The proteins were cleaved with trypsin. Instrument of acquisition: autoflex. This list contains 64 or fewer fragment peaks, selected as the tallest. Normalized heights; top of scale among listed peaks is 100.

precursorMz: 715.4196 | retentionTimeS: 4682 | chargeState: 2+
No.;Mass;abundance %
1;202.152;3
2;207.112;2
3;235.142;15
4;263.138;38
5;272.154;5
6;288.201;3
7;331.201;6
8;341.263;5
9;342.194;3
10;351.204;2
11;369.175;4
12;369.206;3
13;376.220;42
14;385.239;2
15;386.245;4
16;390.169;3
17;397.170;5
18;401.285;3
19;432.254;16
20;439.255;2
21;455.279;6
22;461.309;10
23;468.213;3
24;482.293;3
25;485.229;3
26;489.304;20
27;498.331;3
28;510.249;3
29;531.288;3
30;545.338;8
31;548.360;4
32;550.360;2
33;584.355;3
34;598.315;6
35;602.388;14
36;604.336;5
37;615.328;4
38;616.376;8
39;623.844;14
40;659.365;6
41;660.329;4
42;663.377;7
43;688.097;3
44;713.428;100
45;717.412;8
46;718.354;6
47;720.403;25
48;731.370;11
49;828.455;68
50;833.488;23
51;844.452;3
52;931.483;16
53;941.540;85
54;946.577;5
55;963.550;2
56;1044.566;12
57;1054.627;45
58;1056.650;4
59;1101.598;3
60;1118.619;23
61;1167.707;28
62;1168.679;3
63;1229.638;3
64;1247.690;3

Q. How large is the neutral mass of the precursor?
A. It is 1428.825 Da, since (m/z − 1.00728) × 2 gives that value.

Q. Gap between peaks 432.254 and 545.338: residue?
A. Subtraction gives 113.084, which matches the residue mass of leucine or isoleucine (L/I) (113.084).

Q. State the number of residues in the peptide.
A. The peptide has 13 residues.

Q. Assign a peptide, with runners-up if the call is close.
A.
1) YVIILDPAISIGR - confident

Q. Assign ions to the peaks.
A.
mz,ion
235.142,a2
263.138,b2
376.220,b3
432.254,y4
439.255,ILDP internal
461.309,a4
482.293,PAISI internal
489.304,b4
545.338,y5
584.355,y11++
602.388,b5
616.376,y6
713.428,y7
717.412,b6
828.455,y8
941.540,y9
1054.627,y10
1167.707,y11

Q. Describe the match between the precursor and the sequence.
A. The error is -6.6 ppm relative to the theoretical m/z of 715.4243.

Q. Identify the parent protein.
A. Sucrase-isomaltase, intestinal (SI, P14410), residues 422 to 434.

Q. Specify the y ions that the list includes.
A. y4, y5, y6, y7, y8, y9, y10 and y11.